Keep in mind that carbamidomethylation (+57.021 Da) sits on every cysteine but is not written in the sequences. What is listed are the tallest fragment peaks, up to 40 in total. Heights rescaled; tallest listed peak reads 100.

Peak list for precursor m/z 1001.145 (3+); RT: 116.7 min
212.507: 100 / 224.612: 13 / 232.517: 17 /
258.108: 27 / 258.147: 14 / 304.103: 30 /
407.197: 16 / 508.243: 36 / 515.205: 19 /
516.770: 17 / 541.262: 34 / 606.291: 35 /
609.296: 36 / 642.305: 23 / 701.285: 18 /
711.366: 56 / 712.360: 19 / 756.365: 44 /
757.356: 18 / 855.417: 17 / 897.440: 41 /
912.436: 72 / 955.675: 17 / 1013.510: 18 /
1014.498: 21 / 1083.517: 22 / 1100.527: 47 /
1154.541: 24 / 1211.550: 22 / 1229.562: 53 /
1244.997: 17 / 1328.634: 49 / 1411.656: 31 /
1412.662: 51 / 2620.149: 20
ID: DPTNIK[Acetyl]WGEAGAEYVVESTGVFTTMEK
Assignment confidence: 99%
Molecular formula: C133H201N31O46S | Calculated monoisotopic mass: 3000.4063 Da | Intensity explained: 68% | Observed mass: 3000.413 Da | Stretches of unproven order: D1-I5, G8-E9, A12-E13, Y14-V15, M25-K27
Ion assignments:
y3 +MEK 407.197
y4 +T 508.243
y5 +T 609.296
y6 +F 756.365
y7 +V 855.417
y8 +G 912.436
y9 +T 1013.510
y10 +S 1100.527
y11 +E 1229.562
y12 +V 1328.634
b5 541.262
b6 +K[Acetyl] 711.366
b7 +W 897.440
b9 +GE 1083.517
b10 +A 1154.541
b11 +G 1211.550
b11(2+) 606.291
b13 +AE 1411.656
y2-H2O 258.147
internal GEA 258.108
b13 isotope 1412.662

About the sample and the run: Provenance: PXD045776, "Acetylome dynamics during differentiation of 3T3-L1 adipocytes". Source organism: Mus musculus. Recorded for this sample: strain: 3T3-L1; material: differentiating adipocyte cells; extract: acetyl-lysine peptide immunoaffinity enrichment. Peptides were generated by digestion with trypsin. Instrument | Q Exactive HF.